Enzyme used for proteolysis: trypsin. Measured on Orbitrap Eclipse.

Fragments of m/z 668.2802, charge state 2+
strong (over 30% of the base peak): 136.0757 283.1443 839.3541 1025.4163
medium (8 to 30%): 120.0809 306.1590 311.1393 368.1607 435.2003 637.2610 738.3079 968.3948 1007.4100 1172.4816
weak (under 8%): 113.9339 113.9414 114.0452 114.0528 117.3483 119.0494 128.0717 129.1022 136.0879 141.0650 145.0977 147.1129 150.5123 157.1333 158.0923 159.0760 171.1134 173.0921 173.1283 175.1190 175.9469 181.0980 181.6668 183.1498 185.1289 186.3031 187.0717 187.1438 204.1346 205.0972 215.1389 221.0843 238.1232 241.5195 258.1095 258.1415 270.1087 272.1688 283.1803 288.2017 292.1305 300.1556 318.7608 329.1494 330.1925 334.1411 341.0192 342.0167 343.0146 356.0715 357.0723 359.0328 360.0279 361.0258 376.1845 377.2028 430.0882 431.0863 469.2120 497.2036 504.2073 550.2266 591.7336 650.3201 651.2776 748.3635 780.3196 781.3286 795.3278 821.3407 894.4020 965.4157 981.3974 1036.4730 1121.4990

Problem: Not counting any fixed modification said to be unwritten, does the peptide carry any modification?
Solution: None.

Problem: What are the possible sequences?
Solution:
#1 YFGETTSDEMR (0.99)

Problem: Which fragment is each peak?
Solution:
immonium F 120.0809
immonium Y 136.0757
y1-NH3 158.0923
GE-CO internal 159.0760
y1 175.1190
GE internal 187.0717
FG internal 205.0972
a2 283.1443
y2 306.1590
b2 311.1393
FGE internal 334.1411
b3 368.1607
y3 435.2003
b4 497.2036
y9-H2O 2+ 504.2073
y4 550.2266
y5 637.2610
y6 738.3079
y7-H2O 821.3407
y7 839.3541
y8 968.3948
y9-H2O 1007.4100
y9 1025.4163
y10 1172.4816

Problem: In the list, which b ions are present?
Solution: b2, b3 and b4.